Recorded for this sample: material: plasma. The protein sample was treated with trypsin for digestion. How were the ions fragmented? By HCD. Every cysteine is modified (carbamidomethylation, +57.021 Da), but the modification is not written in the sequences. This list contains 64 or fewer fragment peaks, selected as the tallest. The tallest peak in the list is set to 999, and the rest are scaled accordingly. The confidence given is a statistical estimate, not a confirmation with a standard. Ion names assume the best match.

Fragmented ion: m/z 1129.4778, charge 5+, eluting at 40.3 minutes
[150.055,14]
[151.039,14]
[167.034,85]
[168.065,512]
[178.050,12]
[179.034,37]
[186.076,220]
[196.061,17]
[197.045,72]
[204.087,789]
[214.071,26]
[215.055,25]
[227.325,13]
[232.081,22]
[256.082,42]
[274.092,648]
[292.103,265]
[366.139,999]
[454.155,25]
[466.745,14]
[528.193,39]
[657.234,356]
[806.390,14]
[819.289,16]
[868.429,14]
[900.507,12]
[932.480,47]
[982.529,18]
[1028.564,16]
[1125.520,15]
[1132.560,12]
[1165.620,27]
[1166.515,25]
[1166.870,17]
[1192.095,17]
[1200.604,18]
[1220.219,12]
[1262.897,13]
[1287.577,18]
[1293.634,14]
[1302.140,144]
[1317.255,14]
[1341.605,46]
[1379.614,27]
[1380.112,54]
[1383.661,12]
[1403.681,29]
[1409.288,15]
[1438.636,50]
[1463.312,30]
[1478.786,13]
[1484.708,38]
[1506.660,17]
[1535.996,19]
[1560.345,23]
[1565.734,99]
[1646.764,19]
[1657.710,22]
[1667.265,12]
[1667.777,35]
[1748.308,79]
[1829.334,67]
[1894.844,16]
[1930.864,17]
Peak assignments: 900.507 (y7); 1028.564 (y8 +Q); 1165.620 (y9 +H); 1478.786 (y12 +AEI); 168.065 (HexNAc-2H2O oxonium); 186.076 (HexNAc-H2O oxonium); 204.087 (HexNAc oxonium); 274.092 (NeuAc-H2O oxonium); 292.103 (NeuAc oxonium); 366.139 (HexHexNAc oxonium); 528.193 (Hex2HexNAc oxonium); 657.234 (HexHexNAcNeuAc oxonium); 868.429 (Y1(3+)); 1200.604 (Y0(2+)); 1302.140 (Y1(2+)); 1403.681 (Y2(2+)); 1484.708 (Y3(2+)); 1565.734 (Y4(2+)); 1646.764 (Y5(2+))
ID: FNLTETSEAEIHQSFQHLLR plus an N-glycan near 3243 Da; its composition is open
Confidence: 90%